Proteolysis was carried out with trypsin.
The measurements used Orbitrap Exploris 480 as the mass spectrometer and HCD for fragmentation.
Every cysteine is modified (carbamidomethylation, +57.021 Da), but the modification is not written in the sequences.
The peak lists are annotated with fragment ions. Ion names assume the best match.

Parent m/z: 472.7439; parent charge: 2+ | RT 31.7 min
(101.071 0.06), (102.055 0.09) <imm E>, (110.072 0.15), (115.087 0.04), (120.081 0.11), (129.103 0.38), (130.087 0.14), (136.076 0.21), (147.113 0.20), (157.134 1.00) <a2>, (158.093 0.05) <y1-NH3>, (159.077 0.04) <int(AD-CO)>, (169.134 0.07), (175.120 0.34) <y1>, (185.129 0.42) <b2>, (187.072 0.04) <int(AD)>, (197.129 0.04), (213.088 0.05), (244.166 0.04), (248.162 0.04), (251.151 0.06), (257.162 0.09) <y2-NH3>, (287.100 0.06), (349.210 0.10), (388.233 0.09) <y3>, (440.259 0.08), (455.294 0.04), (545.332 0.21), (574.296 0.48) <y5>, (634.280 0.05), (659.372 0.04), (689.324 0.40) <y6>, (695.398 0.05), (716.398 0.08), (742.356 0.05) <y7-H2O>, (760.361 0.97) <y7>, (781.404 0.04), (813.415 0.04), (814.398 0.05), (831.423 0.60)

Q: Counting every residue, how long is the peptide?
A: Peptide length = 9 residues.

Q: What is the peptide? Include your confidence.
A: ALADGENVR
Certainty: 0.99

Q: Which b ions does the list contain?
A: b2.

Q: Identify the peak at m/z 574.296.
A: m/z: 574.296 | Ion: y5 | Description: the last 5 residues (GENVR), charge 1+